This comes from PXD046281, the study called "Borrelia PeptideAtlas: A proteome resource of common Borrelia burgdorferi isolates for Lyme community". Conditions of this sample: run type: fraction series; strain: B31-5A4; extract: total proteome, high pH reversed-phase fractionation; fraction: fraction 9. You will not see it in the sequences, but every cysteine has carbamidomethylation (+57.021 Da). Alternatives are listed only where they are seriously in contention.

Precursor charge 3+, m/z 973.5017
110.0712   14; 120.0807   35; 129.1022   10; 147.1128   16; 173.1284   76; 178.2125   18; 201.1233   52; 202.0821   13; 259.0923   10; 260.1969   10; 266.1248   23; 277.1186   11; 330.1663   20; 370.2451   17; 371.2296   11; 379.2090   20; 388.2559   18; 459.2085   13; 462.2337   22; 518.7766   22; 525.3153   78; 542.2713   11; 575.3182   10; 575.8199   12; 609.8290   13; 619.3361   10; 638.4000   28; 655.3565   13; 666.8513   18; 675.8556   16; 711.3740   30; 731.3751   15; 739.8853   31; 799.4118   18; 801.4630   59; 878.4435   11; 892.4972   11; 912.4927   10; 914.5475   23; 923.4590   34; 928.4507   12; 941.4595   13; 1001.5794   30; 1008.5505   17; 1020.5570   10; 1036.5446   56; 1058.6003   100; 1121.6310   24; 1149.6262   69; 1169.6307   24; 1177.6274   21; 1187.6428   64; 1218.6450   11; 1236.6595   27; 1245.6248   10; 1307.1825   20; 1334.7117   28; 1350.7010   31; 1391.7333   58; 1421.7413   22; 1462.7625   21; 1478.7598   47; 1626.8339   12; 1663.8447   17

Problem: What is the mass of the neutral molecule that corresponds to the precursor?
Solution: Applying (m/z − 1.00728) × 3 yields 2917.483 Da.

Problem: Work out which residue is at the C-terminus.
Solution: K, that is, lysine.

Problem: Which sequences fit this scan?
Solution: (ac)-SLEEPM(ox)RQIISNAGFEGSIYIHQIK - probable

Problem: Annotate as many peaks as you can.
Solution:
ion	m/z
immonium H	110.07
immonium F	120.08
y1-H2O	129.10
y1	147.11
y2	260.20
y3-H2O	370.25
y3-NH3	371.23
IHQ internal	379.21
y3	388.26
y4	525.32
YIHQ internal	542.27
y5	638.40
y6	801.46
y7	914.55
y8	1001.58
y9	1058.60
y10-H2O	1169.63
y10	1187.64
y11	1334.71
y12	1391.73
y13	1462.76
y15	1663.84

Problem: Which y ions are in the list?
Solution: y1, y2, y3, y4, y5, y6, y7, y8, y9, y10, y11, y12, y13 and y15.

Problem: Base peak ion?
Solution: The peak at m/z 1058.6003 belongs to y9, i.e. the last 9 residues (GSIYIHQIK), charge 1+.